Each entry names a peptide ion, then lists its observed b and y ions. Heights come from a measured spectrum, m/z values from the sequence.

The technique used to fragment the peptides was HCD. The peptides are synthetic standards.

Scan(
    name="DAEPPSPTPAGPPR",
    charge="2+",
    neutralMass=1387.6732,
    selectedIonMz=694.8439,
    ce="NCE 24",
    peak_mz=np.array([187.071, 316.114, 413.167, 488.764, 537.291, 594.336, 601.812, 792.436, 976.521, 1073.574]),
    h=np.array([30, 20, 10, 10, 1000, 20, 10, 40, 40, 40]),
    ann=["b2", "b3", "b4", "y10 2+", "y11 2+", "y6", "y12 2+", "y8", "y10", "y11"]
)

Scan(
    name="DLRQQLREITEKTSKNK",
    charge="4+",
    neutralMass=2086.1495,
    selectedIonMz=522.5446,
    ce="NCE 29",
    peak_mz=np.array([147.113, 229.118, 261.156, 289.169, 353.216, 389.251, 476.283, 504.283, 520.286, 537.965, 568.320, 576.828, 577.330, 609.674, 620.353, 627.352, 647.689, 691.873, 705.425, 755.920]),
    h=np.array([269, 77, 77, 231, 154, 77, 308, 115, 154, 154, 77, 154, 577, 385, 77, 269, 346, 1000, 38, 423]),
    ann=["y1", "b2", "y2", "y5 2+", "y6 2+", "y3", "y4", "b12 3+", "b8 2+", "b13 3+", "y14 3+", "b9 2+", "y5", "b15 3+", "y15 3+", "b10 2+", "b16 3+", "b11 2+", "y6", "b12 2+"]
)

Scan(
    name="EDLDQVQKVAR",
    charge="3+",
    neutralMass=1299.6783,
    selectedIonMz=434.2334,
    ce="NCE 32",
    peak_mz=np.array([175.119, 237.163, 245.077, 246.156, 301.193, 345.224, 350.727, 414.756, 472.270, 473.319, 528.812, 586.325, 601.378, 700.446, 828.505, 943.532]),
    h=np.array([260, 80, 70, 350, 40, 540, 190, 220, 1000, 480, 220, 80, 610, 340, 60, 50]),
    ann=["y1", "y4 2+", "b2", "y2", "y5 2+", "y3", "y6 2+", "y7 2+", "y8 2+", "y4", "y9 2+", "y10 2+", "y5", "y6", "y7", "y8"]
)

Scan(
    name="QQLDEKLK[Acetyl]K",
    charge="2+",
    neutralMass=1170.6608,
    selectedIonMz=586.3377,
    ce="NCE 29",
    peak_mz=np.array([147.113, 257.124, 317.218, 344.224, 370.208, 401.737, 430.302, 458.279, 513.285, 522.308, 558.397, 687.440, 802.467, 855.457, 915.551, 1025.563, 1043.609]),
    h=np.array([470, 360, 570, 80, 100, 120, 310, 360, 320, 90, 380, 660, 800, 220, 1000, 110, 70]),
    ann=["y1", "b2", "y2", "y5 2+", "b3", "y6 2+", "y3", "y7 2+", "b8 2+", "y8 2+", "y4", "y5", "y6", "b7", "y7", "b8", "y8"]
)

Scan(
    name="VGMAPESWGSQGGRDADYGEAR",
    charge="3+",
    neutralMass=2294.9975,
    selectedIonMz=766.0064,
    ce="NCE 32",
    peak_mz=np.array([157.097, 175.119, 246.156, 288.138, 298.145, 359.175, 432.220, 583.763, 595.283, 647.792, 691.308, 710.310, 719.819, 781.348, 812.859, 856.375, 896.374, 920.896, 961.410, 969.422, 1004.941, 1070.461, 1098.972]),
    h=np.array([30, 50, 160, 200, 10, 50, 10, 20, 300, 20, 30, 10, 180, 60, 130, 360, 20, 150, 50, 1000, 140, 30, 90]),
    ann=["b2", "y1", "y2", "b3", "y5 2+", "b4", "y4", "y11 2+", "y5", "y12 2+", "y13 2+", "y6", "y14 2+", "y7", "y15 2+", "y16 2+", "y8", "y17 2+", "b19 2+", "y18 2+", "y19 2+", "y20 2+", "y21 2+"]
)

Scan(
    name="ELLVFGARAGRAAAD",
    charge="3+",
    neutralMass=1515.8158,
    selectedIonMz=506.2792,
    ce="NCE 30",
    peak_mz=np.array([243.134, 356.218, 458.241, 531.776, 581.310, 631.316, 637.852, 694.394]),
    h=np.array([70, 20, 220, 1000, 610, 10, 550, 30]),
    ann=["b2", "b3", "y10 2+", "y11 2+", "y12 2+", "y7", "y13 2+", "y14 2+"]
)

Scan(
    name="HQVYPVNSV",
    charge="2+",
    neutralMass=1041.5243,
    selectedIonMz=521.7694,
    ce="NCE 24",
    peak_mz=np.array([118.086, 205.118, 264.632, 266.125, 313.158, 319.161, 362.692, 365.193, 419.714, 463.230, 515.282, 528.257, 625.309, 678.346, 724.378, 838.421, 925.453]),
    h=np.array([80, 540, 30, 120, 330, 240, 100, 140, 260, 380, 220, 840, 40, 30, 1000, 620, 120]),
    ann=["y1", "y2", "b4 2+", "b2", "b5 2+", "y3", "b6 2+", "b3", "b7 2+", "b8 2+", "y5", "b4", "b5", "y6", "b6", "b7", "b8"]
)

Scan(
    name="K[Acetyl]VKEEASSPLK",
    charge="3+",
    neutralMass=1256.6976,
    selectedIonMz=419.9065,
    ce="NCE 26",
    peak_mz=np.array([147.113, 179.128, 222.644, 260.197, 264.163, 266.160, 270.181, 301.679, 328.684, 357.250, 364.203, 398.276, 407.719, 444.282, 451.235, 494.769, 527.319, 531.314, 544.303, 602.351, 656.361, 727.398, 731.393, 814.430, 860.436, 901.463]),
    h=np.array([310, 70, 70, 90, 80, 60, 190, 10, 250, 760, 280, 40, 80, 430, 40, 260, 210, 1000, 150, 380, 410, 190, 80, 60, 90, 100]),
    ann=["y1", "y3 2+", "y4 2+", "y2", "b4 2+", "y5 2+", "b2", "y6 2+", "b5 2+", "y3", "b6 2+", "b3", "b7 2+", "y4", "b8 2+", "y9 2+", "b4", "y5", "y10 2+", "y6", "b5", "b6", "y7", "b7", "y8", "b8"]
)

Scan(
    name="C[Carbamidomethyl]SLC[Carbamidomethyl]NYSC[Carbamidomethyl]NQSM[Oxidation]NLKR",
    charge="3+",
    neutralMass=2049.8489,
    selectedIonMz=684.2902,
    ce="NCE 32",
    peak_mz=np.array([175.119, 248.070, 303.214, 361.154, 416.298, 530.341, 583.774, 627.290, 635.228, 708.822, 764.408, 765.843, 845.858, 892.467, 902.400, 945.916, 1006.510, 1166.541, 1253.573]),
    h=np.array([680, 1000, 320, 520, 150, 120, 220, 610, 150, 460, 470, 470, 570, 290, 300, 200, 230, 330, 430]),
    ann=["y1", "b2", "y2", "b3", "y3", "y4", "y9 2+", "y10 2+", "b5", "y11 2+", "y6", "y12 2+", "y13 2+", "y7", "y14 2+", "y15 2+", "y8", "y9", "y10"]
)